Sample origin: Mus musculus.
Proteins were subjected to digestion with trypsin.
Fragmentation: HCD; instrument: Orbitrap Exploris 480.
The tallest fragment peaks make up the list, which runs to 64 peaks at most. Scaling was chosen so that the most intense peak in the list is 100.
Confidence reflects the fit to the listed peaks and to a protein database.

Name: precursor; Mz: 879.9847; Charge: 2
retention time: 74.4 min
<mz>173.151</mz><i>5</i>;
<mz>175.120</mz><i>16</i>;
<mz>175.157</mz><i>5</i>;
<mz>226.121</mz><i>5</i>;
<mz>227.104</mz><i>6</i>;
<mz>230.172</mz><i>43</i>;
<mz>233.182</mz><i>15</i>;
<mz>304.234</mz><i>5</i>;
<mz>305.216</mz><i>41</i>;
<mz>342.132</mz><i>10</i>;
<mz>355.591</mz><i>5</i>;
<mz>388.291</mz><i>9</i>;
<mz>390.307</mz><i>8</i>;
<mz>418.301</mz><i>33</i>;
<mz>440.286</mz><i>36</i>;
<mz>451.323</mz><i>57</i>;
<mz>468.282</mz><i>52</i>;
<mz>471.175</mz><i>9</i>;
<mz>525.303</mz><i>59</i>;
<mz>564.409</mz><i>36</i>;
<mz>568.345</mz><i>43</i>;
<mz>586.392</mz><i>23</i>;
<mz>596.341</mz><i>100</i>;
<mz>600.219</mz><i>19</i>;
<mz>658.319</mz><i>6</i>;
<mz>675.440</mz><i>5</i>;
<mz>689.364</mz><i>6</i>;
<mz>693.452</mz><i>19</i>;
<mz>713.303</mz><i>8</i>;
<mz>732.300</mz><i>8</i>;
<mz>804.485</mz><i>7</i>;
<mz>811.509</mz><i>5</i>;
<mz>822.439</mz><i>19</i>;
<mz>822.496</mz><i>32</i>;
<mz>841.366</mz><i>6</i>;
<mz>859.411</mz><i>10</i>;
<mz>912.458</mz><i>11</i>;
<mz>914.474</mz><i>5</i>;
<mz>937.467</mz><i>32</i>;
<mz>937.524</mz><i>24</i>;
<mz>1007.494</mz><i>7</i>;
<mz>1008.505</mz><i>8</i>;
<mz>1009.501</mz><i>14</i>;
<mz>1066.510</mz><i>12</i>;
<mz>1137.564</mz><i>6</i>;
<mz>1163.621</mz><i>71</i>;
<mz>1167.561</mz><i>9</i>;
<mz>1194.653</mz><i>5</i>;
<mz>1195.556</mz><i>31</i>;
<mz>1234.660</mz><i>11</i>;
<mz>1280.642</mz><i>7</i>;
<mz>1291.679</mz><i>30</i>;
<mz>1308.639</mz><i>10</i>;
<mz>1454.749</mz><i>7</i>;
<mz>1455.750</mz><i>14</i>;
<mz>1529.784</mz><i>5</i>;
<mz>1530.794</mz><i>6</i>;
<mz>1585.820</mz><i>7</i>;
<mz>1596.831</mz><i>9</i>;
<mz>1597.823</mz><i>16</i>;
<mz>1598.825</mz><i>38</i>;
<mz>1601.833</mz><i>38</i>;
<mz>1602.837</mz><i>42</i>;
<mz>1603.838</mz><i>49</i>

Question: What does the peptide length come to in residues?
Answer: Length: 10 residues.

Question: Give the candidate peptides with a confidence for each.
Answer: (tmtpro)-YGAPEDEELK(tmtpro) 99%

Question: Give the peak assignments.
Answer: 226.121 [int GAP] | 227.104 [int PE] | 305.216 [whole tag] | 342.132 [int PED] | 440.286 [a1] | 451.323 [y1] | 468.282 [b1] | 471.175 [int PEDE] | 525.303 [b2] | 564.409 [y2] | 568.345 [a3] | 596.341 [b3] | 600.219 [int PEDEE] | 675.440 [y3-H2O] | 693.452 [y3] | 713.303 [int PEDEEL] | 804.485 [y4-H2O] | 822.439 [b5] | 822.496 [y4] | 937.467 [b6] | 937.524 [y5] | 1066.510 [b7] | 1163.621 [y7] | 1167.561 [a8] | 1195.556 [b8] | 1234.660 [y8] | 1280.642 [a9] | 1291.679 [y9] | 1308.639 [b9]

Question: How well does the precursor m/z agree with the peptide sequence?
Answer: Taking 879.9739 as the calculated m/z, the error equals +12.3 ppm.

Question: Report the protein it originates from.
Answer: Tubulin-specific chaperone E (Tbce, Q8CIV8), residues 422 to 431.

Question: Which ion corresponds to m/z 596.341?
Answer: The identity of the m/z 596.341 peak is b3: the first 3 residues (YGA), charge 1+.